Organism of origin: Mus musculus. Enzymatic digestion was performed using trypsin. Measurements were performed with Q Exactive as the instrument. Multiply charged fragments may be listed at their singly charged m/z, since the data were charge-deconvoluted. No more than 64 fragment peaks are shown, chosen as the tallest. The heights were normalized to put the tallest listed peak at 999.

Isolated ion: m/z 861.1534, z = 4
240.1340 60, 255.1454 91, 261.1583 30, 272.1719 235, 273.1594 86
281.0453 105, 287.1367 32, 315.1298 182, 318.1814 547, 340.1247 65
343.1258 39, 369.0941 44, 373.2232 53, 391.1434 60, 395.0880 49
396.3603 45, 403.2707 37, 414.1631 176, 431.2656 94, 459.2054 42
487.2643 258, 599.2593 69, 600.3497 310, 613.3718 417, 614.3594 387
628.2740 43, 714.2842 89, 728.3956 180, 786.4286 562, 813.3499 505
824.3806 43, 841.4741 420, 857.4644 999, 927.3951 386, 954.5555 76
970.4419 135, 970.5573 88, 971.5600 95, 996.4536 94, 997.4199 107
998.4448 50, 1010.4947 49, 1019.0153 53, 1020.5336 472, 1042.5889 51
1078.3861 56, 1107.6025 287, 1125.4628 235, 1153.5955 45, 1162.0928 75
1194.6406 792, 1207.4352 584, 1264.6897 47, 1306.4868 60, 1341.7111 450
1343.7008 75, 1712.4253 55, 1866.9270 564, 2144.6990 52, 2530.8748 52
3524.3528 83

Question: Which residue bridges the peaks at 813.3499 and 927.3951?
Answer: Observed difference: 114.0452. Matching residue: asparagine (N). Residue mass: 114.0429.

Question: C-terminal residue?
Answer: Residue: arginine (R).

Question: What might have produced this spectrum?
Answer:
#1 ANEFHDVNC(+47.98)EVVAVSVDSHFSHLAWINTPR (0.90)

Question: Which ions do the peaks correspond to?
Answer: 255.1454 y2-NH3, 272.1719 y2, 281.0453 int C(+47.98)E, 287.1367 a3, 315.1298 b3, 340.1247 int DSH, 373.2232 y3, 395.0880 int NC(+47.98)E, 487.2643 y4, 599.2593 b5, 600.3497 y5, 714.2842 b6, 786.4286 y6, 813.3499 b7, 857.4644 y7, 927.3951 b8, 970.5573 y8, 971.5600 y8 iso1, 1010.4947 y18-NH3²⁺, 1019.0153 y18²⁺, 1078.3861 b9, 1107.6025 y9, 1194.6406 y10, 1207.4352 b10, 1306.4868 b11, 1341.7111 y11, 1866.9270 y16